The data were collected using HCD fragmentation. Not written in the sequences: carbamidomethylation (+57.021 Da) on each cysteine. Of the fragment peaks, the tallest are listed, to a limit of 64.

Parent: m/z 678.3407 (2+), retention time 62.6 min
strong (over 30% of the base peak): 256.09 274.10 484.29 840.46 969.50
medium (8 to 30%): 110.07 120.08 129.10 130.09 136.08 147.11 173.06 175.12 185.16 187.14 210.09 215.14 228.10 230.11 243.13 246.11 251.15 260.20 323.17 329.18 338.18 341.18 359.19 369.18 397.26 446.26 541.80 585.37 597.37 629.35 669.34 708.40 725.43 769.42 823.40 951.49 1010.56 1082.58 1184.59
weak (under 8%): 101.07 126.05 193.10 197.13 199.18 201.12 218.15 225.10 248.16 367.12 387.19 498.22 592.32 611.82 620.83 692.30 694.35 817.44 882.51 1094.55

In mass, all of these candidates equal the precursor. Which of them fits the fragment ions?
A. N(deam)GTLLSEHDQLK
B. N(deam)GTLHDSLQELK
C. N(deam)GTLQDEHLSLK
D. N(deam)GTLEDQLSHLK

The answer is D, N(deam)GTLEDQLSHLK. Tally of matched b and y ions: 10 for A, 10 for B, 11 for C and 15 for D.

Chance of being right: 99%
Peak annotations:
101.07  immonium Q
110.07  immonium H
129.10  y1-H2O
130.09  y1-NH3
147.11  y1
173.06  b2
187.14  internal TL-CO
197.13  internal TL-H2O
201.12  internal LS
215.14  internal TL
225.10  internal SH
243.13  internal LE
246.11  a3
251.15  internal HL
256.09  b3-H2O
260.20  y2
274.10  b3
329.18  internal QLS
338.18  internal LSH
359.19  a4
369.18  b4-H2O
387.19  b4
397.26  y3
484.29  y4
498.22  b5-H2O
541.80  y9^2
592.32  y10^2
597.37  y5
611.82  y11-H2O^2
620.83  y11^2
669.34  prec-H2O^2
708.40  y6-NH3
725.43  y6
840.46  y7
951.49  y8-H2O
969.50  y8
1082.58  y9